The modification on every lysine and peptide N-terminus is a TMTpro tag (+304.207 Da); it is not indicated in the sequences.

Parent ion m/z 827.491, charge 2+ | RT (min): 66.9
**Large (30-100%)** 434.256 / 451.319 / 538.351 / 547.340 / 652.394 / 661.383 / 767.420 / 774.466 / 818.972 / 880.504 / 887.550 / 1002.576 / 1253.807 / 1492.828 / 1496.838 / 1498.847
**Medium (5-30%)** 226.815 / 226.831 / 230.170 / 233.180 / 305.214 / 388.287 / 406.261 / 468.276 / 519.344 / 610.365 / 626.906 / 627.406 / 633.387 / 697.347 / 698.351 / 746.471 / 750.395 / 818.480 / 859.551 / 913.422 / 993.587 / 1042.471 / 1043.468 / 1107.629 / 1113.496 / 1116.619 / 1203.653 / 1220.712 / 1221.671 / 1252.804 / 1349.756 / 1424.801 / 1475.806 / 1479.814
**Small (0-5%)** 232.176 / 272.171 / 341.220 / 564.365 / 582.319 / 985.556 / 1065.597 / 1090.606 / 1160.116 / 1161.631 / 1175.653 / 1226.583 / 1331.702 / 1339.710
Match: ELNLIDNSK (high, 90%)
PTMs: only the fixed ones | Calculated monoisotopic mass: 1652.9594 Da | Backbone bonds with an ion: 8 of 8 | Protein: Aspartate--tRNA(Asp/Asn) ligase (aspS, Q6MI59) | Position in protein: 456-464 | Species: Bdellovibrio bacteriovorus | Observed mass: 1652.967 Da | Stretches of unproven order: none
What each peak is:
mz,ion
451.32,y1
538.35,y2
652.39,y3
767.42,y4
880.50,y5
993.59,y6
1107.63,y7
1220.71,y8
434.26,b1
547.34,b2
661.38,b3
774.47,b4
887.55,b5
1002.58,b6
1116.62,b7
1203.65,b8
750.40,y4-NH3
1090.61,y7-NH3
985.56,b6-NH3
406.26,a1
519.34,a2
633.39,a3
746.47,a4
859.55,a5
1175.65,a8
818.48,parent-H2O²⁺
818.97,parent-NH3²⁺
341.22,internal LNL
305.21,tag ion

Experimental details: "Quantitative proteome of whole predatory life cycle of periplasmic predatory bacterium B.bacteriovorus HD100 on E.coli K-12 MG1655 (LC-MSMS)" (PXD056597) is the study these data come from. The sample under study is from Bdellovibrio bacteriovorus HD100. Recorded for this sample: strain: HD100 and K-12 MG1655; material: cell pellet; genotype: wild type; medium: Ca/HEPES buffer. The protein sample was treated with trypsin for digestion. Recorded on Orbitrap Fusion Lumos.